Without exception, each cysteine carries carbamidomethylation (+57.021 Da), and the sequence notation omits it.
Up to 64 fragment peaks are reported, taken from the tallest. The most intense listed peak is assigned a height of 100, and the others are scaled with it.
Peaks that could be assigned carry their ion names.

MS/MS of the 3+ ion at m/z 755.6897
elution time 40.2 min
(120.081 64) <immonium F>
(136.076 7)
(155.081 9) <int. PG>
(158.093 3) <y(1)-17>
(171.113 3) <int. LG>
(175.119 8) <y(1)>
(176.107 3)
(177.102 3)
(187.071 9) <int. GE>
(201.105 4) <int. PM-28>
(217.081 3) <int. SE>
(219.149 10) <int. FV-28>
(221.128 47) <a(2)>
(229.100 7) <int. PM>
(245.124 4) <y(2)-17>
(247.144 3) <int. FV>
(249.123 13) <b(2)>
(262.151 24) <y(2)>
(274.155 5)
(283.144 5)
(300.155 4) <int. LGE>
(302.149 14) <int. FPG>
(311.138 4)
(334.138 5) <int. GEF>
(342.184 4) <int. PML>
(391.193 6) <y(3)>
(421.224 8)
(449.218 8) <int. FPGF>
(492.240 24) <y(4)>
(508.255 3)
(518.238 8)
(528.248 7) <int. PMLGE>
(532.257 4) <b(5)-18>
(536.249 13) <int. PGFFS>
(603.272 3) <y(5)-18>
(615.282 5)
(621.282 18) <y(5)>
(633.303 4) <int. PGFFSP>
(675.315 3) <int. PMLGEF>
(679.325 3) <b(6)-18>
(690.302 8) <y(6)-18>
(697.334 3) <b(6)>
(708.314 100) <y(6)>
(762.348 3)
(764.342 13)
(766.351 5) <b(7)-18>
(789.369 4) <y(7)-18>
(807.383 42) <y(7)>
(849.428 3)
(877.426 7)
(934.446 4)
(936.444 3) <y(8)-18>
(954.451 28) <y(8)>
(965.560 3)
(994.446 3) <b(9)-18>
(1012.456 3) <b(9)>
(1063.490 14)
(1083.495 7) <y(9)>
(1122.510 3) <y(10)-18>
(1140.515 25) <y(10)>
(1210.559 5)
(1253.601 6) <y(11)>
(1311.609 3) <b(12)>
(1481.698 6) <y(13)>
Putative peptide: TFPGFFSPMLGEFVSETESR
ID confidence: firm
Alternatives: nothing close
PTMs: none
Monoisotopic mass: 2264.0460 Da
Explained intensity: 85%
Bonds covered: 14 of 19
Protein's organism: Homo sapiens
Order taken from the database: T1-F2, P3-F6, P8-M9

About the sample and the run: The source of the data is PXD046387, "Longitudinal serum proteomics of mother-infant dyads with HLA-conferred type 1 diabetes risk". The biological source of the sample is Homo sapiens. The sample: material: serum; clinical group: HLA-conferred type 1 diabetes risk; time: time of delivery. The protease here was trypsin. Mass spectrometer Q Exactive HF, fragmentation HCD.